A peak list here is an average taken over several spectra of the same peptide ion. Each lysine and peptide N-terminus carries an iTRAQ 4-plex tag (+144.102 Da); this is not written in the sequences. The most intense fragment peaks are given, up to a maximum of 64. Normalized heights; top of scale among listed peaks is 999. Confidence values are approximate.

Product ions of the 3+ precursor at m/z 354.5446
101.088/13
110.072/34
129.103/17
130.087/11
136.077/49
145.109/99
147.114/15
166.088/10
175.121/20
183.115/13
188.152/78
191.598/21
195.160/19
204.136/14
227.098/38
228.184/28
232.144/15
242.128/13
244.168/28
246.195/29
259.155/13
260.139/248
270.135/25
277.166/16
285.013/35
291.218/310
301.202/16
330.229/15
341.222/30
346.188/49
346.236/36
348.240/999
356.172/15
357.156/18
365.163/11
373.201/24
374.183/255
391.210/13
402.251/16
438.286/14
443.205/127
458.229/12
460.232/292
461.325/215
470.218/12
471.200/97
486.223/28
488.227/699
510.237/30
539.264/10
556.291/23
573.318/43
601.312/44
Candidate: DNNLLGK
How sure: 99%
PTMs: only the fixed ones | Elemental formula: C40[13C]6H80N12[15N]2O14 | Theoretical neutral mass: 1060.6120 Da | Share of listed intensity explained: 79%
Identified fragments: 145.109 [tag ion]; 232.144 [a1]; 260.139 [b1]; 291.218 [y1]; 330.229 [y2-H2O]; 341.222 [int NLL]; 346.188 [a2]; 348.240 [y2]; 356.172 [b2-H2O]; 357.156 [b2-NH3]; 374.183 [b2]; 460.232 [a3]; 461.325 [y3]; 470.218 [b3-H2O]; 471.200 [b3-NH3]; 488.227 [b3]; 573.318 [a4]; 601.312 [b4]

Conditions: The biological source of the sample is Plasmodium falciparum. Dissociation method: HCD.